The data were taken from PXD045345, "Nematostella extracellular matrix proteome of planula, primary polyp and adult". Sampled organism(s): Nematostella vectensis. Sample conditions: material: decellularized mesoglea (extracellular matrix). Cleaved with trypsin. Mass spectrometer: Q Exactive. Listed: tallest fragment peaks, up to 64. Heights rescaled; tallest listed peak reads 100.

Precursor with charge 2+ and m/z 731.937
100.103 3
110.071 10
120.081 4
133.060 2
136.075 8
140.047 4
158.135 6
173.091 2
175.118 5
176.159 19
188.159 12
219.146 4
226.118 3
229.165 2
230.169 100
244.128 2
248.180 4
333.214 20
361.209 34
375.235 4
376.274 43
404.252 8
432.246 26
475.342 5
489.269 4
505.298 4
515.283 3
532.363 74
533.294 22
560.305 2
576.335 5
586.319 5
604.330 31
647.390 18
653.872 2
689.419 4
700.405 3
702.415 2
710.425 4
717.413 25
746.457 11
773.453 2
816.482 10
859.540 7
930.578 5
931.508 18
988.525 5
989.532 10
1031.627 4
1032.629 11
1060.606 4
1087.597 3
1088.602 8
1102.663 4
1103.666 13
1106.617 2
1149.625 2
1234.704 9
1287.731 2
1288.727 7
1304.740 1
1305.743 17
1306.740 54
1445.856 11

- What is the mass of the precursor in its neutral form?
  The m/z less the proton mass (1.00728), all multiplied by 2, is 1461.859 Da.

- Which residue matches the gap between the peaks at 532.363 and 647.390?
  The residue matching the gap of 115.027 is aspartate (D), residue mass 115.027.

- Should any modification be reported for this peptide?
  Yes, a TMT 6/10/11-plex tag on the N-terminus and a TMT 6/10/11-plex tag on K10.

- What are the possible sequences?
  [TMT6plex]-MATALVDGVK[TMT6plex]
Estimated confidence: 99%
Not ruled out: nothing close

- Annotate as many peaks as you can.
  376.274 → y1
475.342 → y2
532.363 → y3
647.390 → y4
746.457 → y5
859.540 → y6
930.578 → y7
1031.627 → y8
1102.663 → y9
361.209 → b1
432.246 → b2
533.294 → b3
604.330 → b4
717.413 → b5
816.482 → b6
931.508 → b7
988.525 → b8
1087.597 → b9
515.283 → b3-H2O
586.319 → b4-H2O
333.214 → a1
404.252 → a2
505.298 → a3
576.335 → a4
689.419 → a5
173.091 → internal AT
226.118 → internal ATA-H2O
244.128 → internal ATA
230.169 → intact tag

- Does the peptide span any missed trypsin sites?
  No missed sites.